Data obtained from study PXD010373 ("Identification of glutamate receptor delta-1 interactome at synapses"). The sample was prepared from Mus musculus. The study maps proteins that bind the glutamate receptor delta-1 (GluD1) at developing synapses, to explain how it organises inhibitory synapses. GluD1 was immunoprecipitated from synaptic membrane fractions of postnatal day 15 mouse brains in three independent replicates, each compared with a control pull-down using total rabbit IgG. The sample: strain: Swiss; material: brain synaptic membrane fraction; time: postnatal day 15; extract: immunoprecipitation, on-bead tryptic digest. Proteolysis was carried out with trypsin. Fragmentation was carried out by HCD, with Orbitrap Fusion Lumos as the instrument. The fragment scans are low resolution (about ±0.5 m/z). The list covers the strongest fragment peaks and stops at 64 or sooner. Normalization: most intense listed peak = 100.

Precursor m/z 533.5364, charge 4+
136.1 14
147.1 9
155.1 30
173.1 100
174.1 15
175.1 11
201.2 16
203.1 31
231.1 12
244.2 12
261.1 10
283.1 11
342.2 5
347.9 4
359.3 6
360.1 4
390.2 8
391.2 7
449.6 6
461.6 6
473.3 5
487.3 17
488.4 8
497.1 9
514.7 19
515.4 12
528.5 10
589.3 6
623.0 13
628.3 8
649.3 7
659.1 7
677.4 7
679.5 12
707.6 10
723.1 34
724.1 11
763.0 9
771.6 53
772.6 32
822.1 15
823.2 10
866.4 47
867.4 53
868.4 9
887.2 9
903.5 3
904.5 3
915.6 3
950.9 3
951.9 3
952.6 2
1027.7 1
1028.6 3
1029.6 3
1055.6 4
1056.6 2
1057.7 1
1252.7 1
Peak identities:
136.1 → immonium Y
147.1 → y1
203.1 → a2
231.1 → b2
244.2 → y4(2+)
342.2 → b3-18
390.2 → y3
487.3 → y4
514.7 → y13(3+)
623.0 → y10(2+)
628.3 → b11(2+)
679.5 → y11(2+)
723.1 → y12(2+)
771.6 → y13(2+)
822.1 → y14(2+)
950.9 → y16(2+)
Suggested sequence: VMEETPSILRVPYEPSRK (confidence 99%)
Theoretical neutral mass: 2130.1143 Da
Share of listed intensity explained: 34%
Cleavages seen: 10 of 17
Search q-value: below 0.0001
From protein: Rab11 family-interacting protein 2 (Rab11fip2, G3XA57)
Position in protein: 488-505
Species: Mus musculus